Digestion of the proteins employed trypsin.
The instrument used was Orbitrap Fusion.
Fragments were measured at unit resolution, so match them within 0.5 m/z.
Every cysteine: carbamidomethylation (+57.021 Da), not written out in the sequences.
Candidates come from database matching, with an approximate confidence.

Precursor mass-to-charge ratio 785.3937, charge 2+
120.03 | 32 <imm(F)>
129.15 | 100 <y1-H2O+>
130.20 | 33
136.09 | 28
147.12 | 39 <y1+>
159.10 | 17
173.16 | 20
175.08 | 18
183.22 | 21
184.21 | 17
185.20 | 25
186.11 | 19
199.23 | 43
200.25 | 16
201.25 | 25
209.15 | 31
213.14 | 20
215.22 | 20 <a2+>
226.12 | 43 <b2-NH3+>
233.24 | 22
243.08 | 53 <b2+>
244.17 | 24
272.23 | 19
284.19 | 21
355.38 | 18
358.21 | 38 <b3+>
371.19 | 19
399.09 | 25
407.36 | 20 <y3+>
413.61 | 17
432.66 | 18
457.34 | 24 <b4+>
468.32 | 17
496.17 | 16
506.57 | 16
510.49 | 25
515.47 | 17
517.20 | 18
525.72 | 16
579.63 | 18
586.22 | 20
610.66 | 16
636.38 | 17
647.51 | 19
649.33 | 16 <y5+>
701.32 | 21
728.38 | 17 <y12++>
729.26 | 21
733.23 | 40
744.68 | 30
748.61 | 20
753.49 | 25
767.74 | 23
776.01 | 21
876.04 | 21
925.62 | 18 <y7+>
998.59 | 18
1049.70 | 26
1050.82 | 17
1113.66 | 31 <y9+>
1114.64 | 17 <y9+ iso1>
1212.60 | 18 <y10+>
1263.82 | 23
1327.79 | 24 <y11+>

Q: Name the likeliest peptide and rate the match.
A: NKDVSTEM[Oxidation]IEFLK
Assignment confidence: confident, 99%

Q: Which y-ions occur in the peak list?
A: y1, y3, y5, y7, y9, y10, y11 and y12.

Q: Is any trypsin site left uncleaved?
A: 1, after K2.